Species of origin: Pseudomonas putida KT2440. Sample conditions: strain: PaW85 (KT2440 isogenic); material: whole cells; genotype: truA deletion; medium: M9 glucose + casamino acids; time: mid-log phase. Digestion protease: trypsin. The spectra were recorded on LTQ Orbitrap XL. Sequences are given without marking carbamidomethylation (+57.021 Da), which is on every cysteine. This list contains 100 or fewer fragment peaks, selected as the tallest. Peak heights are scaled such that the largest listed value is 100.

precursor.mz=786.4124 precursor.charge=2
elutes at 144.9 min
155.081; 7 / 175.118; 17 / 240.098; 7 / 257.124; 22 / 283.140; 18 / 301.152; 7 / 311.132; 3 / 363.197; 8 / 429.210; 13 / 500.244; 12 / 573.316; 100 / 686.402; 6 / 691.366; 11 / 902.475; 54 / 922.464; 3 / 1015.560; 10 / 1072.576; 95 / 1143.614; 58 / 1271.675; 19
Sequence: ATQQAGLDTIPAMVR (near certain)
Modified residues: none; Calculated monoisotopic mass: 1570.8137 Da; Bond coverage: 8 of 14; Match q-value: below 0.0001; Protein: Probable chromosome-partitioning protein ParB (parB, P0A151); Protein's organism: Pseudomonas putida; Residues whose order the peaks leave open: A1-Q3, D8-T9, P11-V14
Ion assignments:
mz,ion
155.081,b2-H2O+
175.118,y1+
257.124,int. QQ
283.140,b3-H2O+
301.152,b3+
429.210,b4+
500.244,b5+
573.316,y5+
686.402,y6+
691.366,y13-H2O++
902.475,y8+
1015.560,y9+
1072.576,y10+
1143.614,y11+
1271.675,y12+